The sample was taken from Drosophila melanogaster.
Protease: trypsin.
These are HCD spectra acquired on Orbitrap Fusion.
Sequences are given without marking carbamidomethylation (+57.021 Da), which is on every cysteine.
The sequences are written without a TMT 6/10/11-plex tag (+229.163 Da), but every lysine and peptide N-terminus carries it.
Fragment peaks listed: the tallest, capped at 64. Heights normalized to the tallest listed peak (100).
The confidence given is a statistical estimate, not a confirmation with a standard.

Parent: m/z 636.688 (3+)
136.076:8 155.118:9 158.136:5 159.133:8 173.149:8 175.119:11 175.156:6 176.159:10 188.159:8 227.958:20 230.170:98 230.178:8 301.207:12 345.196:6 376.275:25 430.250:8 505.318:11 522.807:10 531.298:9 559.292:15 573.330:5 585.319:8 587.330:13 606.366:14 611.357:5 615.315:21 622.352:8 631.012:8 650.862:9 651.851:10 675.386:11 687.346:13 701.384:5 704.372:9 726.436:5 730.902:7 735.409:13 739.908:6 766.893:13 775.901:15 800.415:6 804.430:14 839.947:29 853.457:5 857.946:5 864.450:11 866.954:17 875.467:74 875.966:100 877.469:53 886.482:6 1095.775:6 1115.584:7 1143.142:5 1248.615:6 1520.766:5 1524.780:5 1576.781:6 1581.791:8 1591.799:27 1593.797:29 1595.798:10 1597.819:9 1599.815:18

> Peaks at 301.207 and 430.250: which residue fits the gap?
They sit 129.043 apart, and that matches glutamate (E) (residue mass 129.043).

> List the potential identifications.
* AEEQKEETEK | 99%

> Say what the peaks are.
230.170 [whole tag], 301.207 [b1], 376.275 [y1], 430.250 [b2], 505.318 [y2], 522.807 [b5^2+], 531.298 [a3], 559.292 [b3], 587.330 [b6^2+], 606.366 [y3], 611.357 [y6^2+], 631.012 [prec-NH3^3+], 651.851 [b7^2+], 675.386 [y7^2+], 687.346 [b4], 730.902 [y8-H2O^2+], 735.409 [y4], 739.908 [y8^2+], 766.893 [b9^2+], 804.430 [y9^2+], 864.450 [y5]

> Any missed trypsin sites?
missed=1; after K5.

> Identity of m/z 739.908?
Peak m/z 739.908 -> y8^2+: the last 8 residues (EQKEETEK), charge 2+.

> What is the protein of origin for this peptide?
Kismet, isoform C (kis, B7Z002), residues 3856 to 3865.

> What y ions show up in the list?
y1, y2, y3, y4, y5, y6, y7, y8 and y9.